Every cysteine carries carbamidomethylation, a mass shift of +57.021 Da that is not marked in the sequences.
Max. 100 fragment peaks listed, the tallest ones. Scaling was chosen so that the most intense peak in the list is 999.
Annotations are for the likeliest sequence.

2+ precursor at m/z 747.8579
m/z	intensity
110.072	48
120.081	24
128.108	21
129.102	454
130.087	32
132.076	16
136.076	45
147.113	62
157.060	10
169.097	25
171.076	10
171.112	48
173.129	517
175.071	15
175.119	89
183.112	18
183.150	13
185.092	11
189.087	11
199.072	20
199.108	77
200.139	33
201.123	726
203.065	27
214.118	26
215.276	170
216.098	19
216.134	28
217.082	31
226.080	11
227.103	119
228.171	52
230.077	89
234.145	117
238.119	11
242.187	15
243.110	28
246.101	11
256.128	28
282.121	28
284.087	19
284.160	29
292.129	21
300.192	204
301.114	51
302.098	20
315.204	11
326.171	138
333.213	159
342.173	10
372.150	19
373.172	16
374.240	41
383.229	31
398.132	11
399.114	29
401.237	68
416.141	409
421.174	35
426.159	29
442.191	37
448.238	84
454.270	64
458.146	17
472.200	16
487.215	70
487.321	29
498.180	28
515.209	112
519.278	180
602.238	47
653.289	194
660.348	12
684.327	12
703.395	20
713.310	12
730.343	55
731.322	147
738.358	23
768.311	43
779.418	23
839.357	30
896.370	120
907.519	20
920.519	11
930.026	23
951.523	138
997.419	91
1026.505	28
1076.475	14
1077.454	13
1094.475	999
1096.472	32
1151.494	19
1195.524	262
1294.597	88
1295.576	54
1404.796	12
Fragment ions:
y1 175.119
y5 653.289
y6 768.311
y7 839.357
y8 896.370
y9 997.419
y10 1094.475
y11 1195.524
y12 1294.597
b2 201.123
b3 300.192
b4 401.237
y10-H2O 1076.475
y10-NH3 1077.454
b2-H2O 183.112
b4-H2O 383.229
a2 173.129
internal TP-CO 171.112
internal TP 199.108
internal PTG-H2O 238.119
internal PTG 256.128
internal DGE-H2O 284.087
internal GADG 301.114
internal DGE 302.098
internal PTGAD 442.191
imm Y 136.076
Peptide candidates: {"TVVTPTGADGEYER": "99%"}
Precursor error: +1.0 ppm | Bond coverage: 9 of 13 | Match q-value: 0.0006 | Protein's organism: Brachypodium distachyon | Residues the ladder does not order: T1-V2, G10-E13

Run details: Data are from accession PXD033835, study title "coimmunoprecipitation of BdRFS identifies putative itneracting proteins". Material from Brachypodium distachyon was analysed. Co-IP eluates run briefly on 12.5% SDS-PAGE, excised as single band, reduced, alkylated, in-gel trypsin digested; nanoLC on C18 PepMap 25 cm, 30 min gradient; Q Exactive HF-X top-15 DDA with HCD. Enzyme used for proteolysis: trypsin. The software merged each recognised isotope cluster into one peak at charge 1.